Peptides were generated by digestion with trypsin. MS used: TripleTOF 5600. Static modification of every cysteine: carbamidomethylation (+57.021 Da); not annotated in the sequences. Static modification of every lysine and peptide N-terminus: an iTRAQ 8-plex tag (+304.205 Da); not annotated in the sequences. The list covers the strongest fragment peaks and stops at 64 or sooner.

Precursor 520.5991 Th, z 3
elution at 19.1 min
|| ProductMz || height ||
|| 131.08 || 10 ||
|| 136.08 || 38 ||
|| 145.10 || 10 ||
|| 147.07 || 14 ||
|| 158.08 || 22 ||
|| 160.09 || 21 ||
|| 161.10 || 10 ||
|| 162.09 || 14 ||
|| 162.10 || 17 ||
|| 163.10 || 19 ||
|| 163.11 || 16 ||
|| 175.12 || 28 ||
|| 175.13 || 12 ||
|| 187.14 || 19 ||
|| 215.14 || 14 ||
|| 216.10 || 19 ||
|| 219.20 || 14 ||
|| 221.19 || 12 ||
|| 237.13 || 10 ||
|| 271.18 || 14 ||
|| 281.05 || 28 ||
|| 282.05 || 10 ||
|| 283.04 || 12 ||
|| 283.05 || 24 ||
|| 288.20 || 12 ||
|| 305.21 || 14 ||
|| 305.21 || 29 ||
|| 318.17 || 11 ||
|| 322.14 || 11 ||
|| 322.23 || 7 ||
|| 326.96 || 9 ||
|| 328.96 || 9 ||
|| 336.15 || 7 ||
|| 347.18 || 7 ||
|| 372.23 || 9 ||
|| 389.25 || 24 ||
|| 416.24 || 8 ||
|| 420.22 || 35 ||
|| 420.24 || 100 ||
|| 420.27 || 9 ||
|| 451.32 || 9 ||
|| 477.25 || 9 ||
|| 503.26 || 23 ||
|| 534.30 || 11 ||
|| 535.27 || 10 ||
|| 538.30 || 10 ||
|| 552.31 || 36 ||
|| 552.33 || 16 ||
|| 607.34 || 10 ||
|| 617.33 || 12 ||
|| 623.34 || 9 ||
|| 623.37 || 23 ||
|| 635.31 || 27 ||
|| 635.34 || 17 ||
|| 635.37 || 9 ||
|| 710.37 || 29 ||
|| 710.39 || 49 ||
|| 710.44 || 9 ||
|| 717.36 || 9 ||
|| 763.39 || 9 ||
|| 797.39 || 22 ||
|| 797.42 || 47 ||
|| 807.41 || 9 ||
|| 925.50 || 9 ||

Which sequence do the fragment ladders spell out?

The neutral mass is 1558.775 Da for the 3+ precursor at m/z 520.5991.

y series, reading in from the C-terminus, initial value water plus a proton (19.018):
y1 175.12: +156.10 = R
y2 288.20: +113.08 = L/I
y3 389.25: +101.05 = T
y4 552.31: +163.06 = Y
y6 710.39: +158.08 = a gap that may be A + S, or G + T (this step gives no order)
y7 797.42: +87.03 = S
Delta (MH+ - last y): 762.36 = residues left unassigned

b ions read from the N-terminal end; the starting point is a proton (1.007):
b1 420.24: +419.23 = D with the terminal +304.21
b3 635.34: +215.10 = a gap that may be N + T, or Q + S (this step gives no order)
b4 763.39: +128.05 = Q

These singly charged ions give only part of the sequence: D[gap 215.10]QS[gap 158.08]YTLR. Leu and Ile weigh the same, so both are written L.

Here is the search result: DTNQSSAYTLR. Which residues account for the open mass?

Gap 215.10 -> TN (215.091)
Gap 158.08 -> SA (158.069)
Peptide mass: 1558.789 Da (calculated).

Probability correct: 99%
Annotation: immonium Y = 136.08, y1+ = 175.12, y2-NH3+ = 271.18, y2+ = 288.20, internal SAY = 322.14, y6-NH3++ = 347.18, y3-NH3+ = 372.23, y3+ = 389.25, b1+ = 420.24, y4-H2O+ = 534.30, y4+ = 552.31, a3+ = 607.34, b3-H2O+ = 617.33, b3+ = 635.34, y6+ = 710.39, b4+ = 763.39, y7+ = 797.42